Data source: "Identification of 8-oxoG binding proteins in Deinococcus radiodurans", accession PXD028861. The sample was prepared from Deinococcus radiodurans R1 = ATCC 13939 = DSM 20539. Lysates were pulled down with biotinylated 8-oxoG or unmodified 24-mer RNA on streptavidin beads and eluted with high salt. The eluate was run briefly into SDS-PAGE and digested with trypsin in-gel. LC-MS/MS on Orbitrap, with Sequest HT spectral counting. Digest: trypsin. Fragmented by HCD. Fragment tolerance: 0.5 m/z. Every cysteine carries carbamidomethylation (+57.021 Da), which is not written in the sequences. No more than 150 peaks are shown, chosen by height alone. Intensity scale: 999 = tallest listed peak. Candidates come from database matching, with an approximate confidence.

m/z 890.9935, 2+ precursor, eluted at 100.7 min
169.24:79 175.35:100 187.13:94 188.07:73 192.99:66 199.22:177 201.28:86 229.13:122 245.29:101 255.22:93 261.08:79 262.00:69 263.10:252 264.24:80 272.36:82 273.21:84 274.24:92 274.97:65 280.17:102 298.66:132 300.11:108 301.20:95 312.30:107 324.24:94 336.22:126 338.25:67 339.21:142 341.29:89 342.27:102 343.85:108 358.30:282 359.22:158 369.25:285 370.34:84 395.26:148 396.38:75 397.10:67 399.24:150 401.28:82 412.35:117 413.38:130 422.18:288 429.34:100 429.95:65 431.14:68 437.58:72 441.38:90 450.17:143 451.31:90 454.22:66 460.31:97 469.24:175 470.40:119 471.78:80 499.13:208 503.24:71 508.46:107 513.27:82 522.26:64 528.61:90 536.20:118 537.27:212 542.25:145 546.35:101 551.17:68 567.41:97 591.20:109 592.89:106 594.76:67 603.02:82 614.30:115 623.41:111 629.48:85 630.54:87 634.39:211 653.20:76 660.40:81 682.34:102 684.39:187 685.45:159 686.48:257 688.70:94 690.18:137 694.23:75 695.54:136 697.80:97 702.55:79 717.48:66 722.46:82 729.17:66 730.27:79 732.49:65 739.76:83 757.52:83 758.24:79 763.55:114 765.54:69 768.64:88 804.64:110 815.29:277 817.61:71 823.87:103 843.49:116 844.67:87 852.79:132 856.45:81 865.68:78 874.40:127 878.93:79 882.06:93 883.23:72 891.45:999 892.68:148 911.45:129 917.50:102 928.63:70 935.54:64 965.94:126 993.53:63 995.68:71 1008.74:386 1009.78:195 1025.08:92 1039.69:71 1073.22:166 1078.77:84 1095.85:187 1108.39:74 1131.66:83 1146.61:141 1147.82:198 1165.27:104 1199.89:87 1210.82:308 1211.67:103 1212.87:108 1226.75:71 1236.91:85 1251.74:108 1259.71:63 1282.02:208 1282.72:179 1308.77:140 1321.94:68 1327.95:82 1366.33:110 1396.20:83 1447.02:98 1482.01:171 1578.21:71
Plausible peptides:
#1 DALSLADSPLLPAGTAIR | high
Molecular formula: C78H133N21O26; Monoisotopic mass: 1779.9731 Da; Error: -0.3 ppm; Matched intensity: 18%; Backbone bonds with an ion: 9 of 17; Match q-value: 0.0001; Protein match: Cobyrinate a,c-diamide synthase (cbiA, Q9RZV2); Residues: 363-380; Taxon: Deinococcus radiodurans; Measured neutral mass: 1779.972 Da; Order not fixed by the main ion series: D1-A2, S4-L5, L10-G14, T15-I17
Annotated peaks: 169.24 b2-H2O; 175.35 y1; 187.13 b2; 272.36 a3; 300.11 b3; 341.29 y3-H2O; 369.25 b4-H2O; 370.34 b4-H2O M+1; 460.31 y4; 686.48 b7; 882.06 prec-H2O++; 911.45 y9; 1008.74 y10; 1009.78 y10 M+1; 1078.77 b11-H2O or y11-NH3; 1095.85 y11; 1210.82 y12; 1211.67 y12 M+1; 1282.02 y13; 1321.94 b14; 1482.01 y15